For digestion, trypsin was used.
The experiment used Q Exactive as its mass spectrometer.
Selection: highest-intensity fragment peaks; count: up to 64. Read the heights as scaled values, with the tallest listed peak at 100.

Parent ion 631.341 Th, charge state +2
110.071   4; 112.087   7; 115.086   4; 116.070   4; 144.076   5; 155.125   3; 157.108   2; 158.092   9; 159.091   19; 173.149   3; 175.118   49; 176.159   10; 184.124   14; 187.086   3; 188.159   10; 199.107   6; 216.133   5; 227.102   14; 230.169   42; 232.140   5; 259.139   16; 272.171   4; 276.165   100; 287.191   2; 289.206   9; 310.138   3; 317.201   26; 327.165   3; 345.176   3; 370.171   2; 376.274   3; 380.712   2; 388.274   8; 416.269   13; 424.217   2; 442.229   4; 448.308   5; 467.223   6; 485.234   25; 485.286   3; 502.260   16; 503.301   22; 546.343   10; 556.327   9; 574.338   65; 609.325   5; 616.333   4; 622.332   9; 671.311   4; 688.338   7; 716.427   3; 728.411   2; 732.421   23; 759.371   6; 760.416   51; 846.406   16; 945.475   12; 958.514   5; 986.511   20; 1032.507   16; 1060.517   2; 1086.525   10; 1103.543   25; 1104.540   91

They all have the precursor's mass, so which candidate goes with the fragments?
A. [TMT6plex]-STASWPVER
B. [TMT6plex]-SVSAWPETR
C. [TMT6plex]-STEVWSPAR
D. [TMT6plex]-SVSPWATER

Chosen: B ([TMT6plex]-SVSAWPETR). Number of matched b and y ions: 4 for A, 13 for B, 3 for C and 8 for D.

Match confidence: high
Matched peaks:
R-NH3 immonium: 112.09
y1-H2O: 157.11
y1-NH3: 158.09
W immonium: 159.09
y1: 175.12
internal PE-CO: 199.11
internal PE: 227.10
cleaved tag: 230.17
y2-NH3: 259.14
y2: 276.17
a1: 289.21
b1: 317.20
a2: 388.27
b2: 416.27
y4-NH3: 485.23
b3-H2O: 485.29
y4: 502.26
b3: 503.30
a4: 546.34
b4-H2O: 556.33
b4: 574.34
precursor-H2O++: 622.33
y5-NH3: 671.31
y5: 688.34
a5: 732.42
y6: 759.37
b5: 760.42
y7: 846.41
y8: 945.48
a7: 958.51
b7: 986.51